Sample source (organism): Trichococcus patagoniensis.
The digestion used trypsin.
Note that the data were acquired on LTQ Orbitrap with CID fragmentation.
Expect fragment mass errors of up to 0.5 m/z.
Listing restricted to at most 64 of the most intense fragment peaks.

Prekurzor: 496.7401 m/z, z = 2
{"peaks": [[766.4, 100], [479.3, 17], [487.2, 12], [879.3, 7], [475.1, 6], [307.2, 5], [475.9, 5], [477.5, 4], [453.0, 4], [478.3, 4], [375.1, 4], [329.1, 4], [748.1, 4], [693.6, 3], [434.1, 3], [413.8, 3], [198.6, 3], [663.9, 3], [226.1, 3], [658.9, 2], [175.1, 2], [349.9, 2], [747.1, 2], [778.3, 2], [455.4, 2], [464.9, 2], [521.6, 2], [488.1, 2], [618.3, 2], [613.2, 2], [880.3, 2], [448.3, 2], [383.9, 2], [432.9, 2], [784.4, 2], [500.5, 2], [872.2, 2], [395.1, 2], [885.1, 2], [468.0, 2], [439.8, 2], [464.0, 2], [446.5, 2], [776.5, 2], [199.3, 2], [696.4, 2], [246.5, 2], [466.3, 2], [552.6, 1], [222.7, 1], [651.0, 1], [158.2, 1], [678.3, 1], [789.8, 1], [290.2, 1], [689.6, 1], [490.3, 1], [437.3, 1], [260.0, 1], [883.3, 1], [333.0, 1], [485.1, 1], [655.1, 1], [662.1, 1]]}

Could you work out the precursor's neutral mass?
991.466 Da, which is the difference m/z − 1.00728 multiplied by 2.

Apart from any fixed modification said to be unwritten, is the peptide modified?
Yes. On the peptide: oxidation on M5.

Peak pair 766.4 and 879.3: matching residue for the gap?
It works out to 112.9, which fits leucine or isoleucine (L/I) (residue mass 113.1).

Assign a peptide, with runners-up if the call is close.
LIDEM[Oxidation]EAR
ID confidence: 99%

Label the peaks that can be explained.
y6: 766.4
y7: 879.3
y3: 375.1
y1: 175.1
b6: 747.1
b5: 618.3
y7 M+1: 880.3

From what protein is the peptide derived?
DNA translocase FtsK (C8U37_10727, A0A2T5ILK2), residues 783 to 790.

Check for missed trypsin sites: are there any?
No.

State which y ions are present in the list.
y1, y3, y6 and y7.